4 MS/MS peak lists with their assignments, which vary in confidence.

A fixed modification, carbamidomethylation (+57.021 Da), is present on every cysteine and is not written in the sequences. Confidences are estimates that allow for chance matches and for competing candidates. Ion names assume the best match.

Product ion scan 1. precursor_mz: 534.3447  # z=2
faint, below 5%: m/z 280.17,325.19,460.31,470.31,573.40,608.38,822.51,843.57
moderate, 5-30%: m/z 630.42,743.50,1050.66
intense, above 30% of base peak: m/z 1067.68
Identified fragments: 460.31 y3, 573.40 y4, 630.42 y5, 608.38 b6, 822.51 b7, 1067.68 parent
Rank 1: VLPQGLK(hib)VK (about even, 40%)
Measured neutral mass: 1066.675 Da

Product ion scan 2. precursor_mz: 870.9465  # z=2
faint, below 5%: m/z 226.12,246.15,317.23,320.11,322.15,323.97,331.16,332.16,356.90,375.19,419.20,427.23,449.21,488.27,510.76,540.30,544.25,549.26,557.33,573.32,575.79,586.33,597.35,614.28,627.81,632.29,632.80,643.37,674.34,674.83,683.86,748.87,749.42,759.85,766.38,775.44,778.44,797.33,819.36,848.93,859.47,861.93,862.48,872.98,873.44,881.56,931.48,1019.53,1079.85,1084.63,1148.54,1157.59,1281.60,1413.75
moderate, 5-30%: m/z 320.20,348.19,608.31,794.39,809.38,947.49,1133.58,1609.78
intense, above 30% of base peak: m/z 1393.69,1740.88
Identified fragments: 246.15 y2, 375.19 y3, 488.27 y4, 947.49 y8, 1133.58 y9, 1393.69 y11, 348.19 b2, 608.31 b4, 794.39 b5, 683.86 b10(2+), 1609.78 b12, 873.44 b6-H2O, 320.20 a2, 861.93 parent-H2O(2+), 1740.88 parent, 544.25 int PYWP, 549.26 int WPHQ, 573.32 int PHQPI, 809.38 int PYWPHQ
Rank 1: K(prop)YPYWPHQPIENL (highly likely, 90%)
Mods: propionylation on K1 | Formula: C85H117N19O21 | Precursor error: +6.5 ppm | Backbone bonds with an ion: 7 of 12 | Protein: ATP synthase peripheral stalk subunit d, mitochondrial (Atp5pd, Q9DCX2) | Species: Mus musculus | Measured neutral mass: 1739.878 Da | Residues whose order the peaks leave open: K1-Y2, P3-Y4, P6-P9

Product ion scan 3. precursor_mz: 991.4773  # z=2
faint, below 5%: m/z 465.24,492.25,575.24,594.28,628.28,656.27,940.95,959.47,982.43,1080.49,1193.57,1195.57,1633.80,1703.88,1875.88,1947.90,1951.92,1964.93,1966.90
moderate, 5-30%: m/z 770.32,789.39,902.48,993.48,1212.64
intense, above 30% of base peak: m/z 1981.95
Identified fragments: 789.39 y7, 902.48 y8, 1212.64 y11, 1703.88 y14, 656.27 b4, 770.32 b5, 1080.49 b8, 1193.57 b9, 628.28 a4, 1981.95 parent, 492.25 int K(hib)YN
Rank 1: M(ox)MK(hib)YNPNVLPVQCTGK (less likely, 20%) / MM(ox)K(hib)YNPNVLPVQCTGK (less likely, 20%)
Localization is not certain.
Measured neutral mass: 1980.940 Da

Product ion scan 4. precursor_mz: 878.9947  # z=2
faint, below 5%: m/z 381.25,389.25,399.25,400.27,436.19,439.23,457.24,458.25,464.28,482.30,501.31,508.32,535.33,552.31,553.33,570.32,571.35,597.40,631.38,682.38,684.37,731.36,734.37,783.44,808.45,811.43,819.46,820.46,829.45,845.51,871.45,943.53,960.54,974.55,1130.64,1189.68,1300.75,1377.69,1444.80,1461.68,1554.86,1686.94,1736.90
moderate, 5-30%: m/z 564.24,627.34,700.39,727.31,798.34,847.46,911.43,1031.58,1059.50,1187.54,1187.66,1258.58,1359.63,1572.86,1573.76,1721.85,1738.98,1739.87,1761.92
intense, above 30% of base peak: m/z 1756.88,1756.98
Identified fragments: 389.25 y3, 631.38 y5, 845.51 y6, 974.55 y7, 1130.64 y9, 1187.66 y10, 1300.75 y11, 1444.80 y13, 1572.86 y14, 457.24 b5, 570.32 b6, 627.34 b7, 684.37 b8, 783.44 b9, 1554.86 y14-H2O, 439.23 b5-H2O, 552.31 b6-H2O, 1756.98 parent
Rank 1: ALQGSLGGVEK(hib)ELTLR (about even, 40%)
Measured neutral mass: 1755.975 Da

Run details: The sample originates from Mus musculus. Digestion protease: trypsin. Run on timsTOF Pro. The peak lists were processed by MaxQuant, which moves fragments of known charge to their 1+ m/z.